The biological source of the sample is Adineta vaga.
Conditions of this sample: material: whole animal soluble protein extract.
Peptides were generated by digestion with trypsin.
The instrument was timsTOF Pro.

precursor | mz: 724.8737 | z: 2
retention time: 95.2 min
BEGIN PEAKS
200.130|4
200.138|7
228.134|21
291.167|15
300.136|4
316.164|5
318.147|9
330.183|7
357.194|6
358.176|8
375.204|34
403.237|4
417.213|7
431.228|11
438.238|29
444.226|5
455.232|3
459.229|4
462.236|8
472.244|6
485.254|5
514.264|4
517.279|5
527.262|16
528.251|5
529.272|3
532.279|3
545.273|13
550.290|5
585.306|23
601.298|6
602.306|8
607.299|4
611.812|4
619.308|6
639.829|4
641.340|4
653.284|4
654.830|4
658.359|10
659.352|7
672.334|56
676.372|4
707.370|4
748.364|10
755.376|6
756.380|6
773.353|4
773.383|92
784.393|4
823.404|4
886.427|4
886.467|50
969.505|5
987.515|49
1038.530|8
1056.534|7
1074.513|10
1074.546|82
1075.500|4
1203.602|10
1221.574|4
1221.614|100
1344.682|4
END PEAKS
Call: NLFSTITSFFGSK
Certainty: confident
Modified residues: none | Calculated monoisotopic mass: 1447.7347 Da | Error: -1.3 ppm | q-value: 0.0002 | Precursor neutral mass: 1447.733 Da | Order not shown by the fragments: N1-L2, G11-K13
Identified fragments: a2 = 200.138 | b2 = 228.134 | y3 = 291.167 | b3-H2O = 357.194 | b3-NH3 = 358.176 | b3 = 375.204 | y4 = 438.238 | b4-H2O = 444.226 | b4 = 462.236 | y9-H2O²⁺ = 485.254 | y10-NH3²⁺ = 529.272 | b5-H2O = 545.273 | y5 = 585.306 | y11-H2O²⁺ = 602.306 | b6-H2O = 658.359 | y6 = 672.334 | b6 = 676.372 | y7-H2O = 755.376 | y7 = 773.383 | y8 = 886.467 | y9-H2O = 969.505 | y9 = 987.515 | y10-H2O = 1056.534 | y10 = 1074.546 | y11-H2O = 1203.602 | y11 = 1221.614